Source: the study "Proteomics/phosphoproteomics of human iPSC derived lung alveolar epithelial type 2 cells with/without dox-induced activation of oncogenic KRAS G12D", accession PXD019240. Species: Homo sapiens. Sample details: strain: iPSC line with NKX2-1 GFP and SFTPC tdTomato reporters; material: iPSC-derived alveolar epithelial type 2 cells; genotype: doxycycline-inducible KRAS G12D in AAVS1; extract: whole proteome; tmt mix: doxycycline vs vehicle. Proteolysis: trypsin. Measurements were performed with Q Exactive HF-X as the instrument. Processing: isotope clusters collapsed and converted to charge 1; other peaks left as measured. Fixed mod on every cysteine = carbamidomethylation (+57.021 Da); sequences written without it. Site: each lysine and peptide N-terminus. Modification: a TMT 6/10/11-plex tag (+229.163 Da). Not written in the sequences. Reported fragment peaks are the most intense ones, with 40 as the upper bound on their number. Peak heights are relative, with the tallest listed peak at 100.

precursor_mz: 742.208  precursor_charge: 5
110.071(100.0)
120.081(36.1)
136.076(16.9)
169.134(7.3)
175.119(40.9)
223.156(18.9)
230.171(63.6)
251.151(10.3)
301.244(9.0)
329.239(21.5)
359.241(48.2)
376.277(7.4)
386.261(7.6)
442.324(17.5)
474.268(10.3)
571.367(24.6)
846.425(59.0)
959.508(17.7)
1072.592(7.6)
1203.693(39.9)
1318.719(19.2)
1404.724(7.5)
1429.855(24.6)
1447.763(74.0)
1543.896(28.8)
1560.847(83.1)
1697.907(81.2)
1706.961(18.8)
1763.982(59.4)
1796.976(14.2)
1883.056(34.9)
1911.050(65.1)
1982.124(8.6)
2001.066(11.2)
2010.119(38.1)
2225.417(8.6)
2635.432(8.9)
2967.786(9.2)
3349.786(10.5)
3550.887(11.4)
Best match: VLECDIIKNYGFVHIEDKTAAEDAIR (0.90); else VLECDIIKNYGFVHIEDTKAAEDAIR (0.05)
The order of two neighbouring residues is in doubt.
Bonds covered: 19 of 25; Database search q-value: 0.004; Measured neutral mass: 3706.004 Da; Stretches of unproven order: C4-D5, K18-E22, A24-I25
Interpreted peaks under the best match:
mz,ion
110.071,imm. H
1560.847,y12
1697.907,y13
1447.763,y11
1911.050,b12
230.171,tag ion
1763.982,b11
846.425,b5
359.241,y3
175.119,y1
1203.693,y9
2010.119,b13
120.081,imm. F
1883.056,a12
1543.896,b9
1429.855,b8
571.367,b3
329.239,b1
1318.719,y10
223.156,internal HI-28
1706.961,b10
959.508,b6
442.324,b2
136.076,imm. Y
1796.976,y14
2001.066,y16
251.151,internal HI
474.268,y4
301.244,a1
2635.432,y19
1982.124,a13
1072.592,b7